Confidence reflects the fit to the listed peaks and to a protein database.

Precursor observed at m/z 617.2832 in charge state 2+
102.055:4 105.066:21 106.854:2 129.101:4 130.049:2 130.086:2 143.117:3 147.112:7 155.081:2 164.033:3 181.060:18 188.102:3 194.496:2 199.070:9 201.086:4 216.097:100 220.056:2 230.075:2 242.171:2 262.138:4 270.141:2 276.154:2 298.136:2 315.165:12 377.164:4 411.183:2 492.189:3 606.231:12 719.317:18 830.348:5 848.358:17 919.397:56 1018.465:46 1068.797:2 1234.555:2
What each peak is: 102.055 = Imm-E, 129.101 = y1-H2O, 130.086 = y1-NH3, 147.112 = y1, 188.102 = a2, 199.070 = b2-NH3, 201.086 = internal AE, 216.097 = b2, 230.075 = internal ND, 262.138 = y2, 298.136 = b3-NH3, 315.165 = b3, 377.164 = y3, 492.189 = y4, 606.231 = y5, 719.317 = y6, 830.348 = y7-H2O, 848.358 = y7, 919.397 = y8, 1018.465 = y9
Peptide: SQVAELNDDDK (99%)
Mods: none
Theoretical neutral mass: 1232.5521 Da
Measured neutral mass: 1232.552 Da
Order taken from the database: S1-Q2

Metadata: Sampled organism(s): Homo sapiens. Conditions of this sample: material: colorectal tissue, microdissected cells (FFPE); clinical group: normal mucosa. The peptides come from proteins digested with trypsin. The fragmentation method was HCD.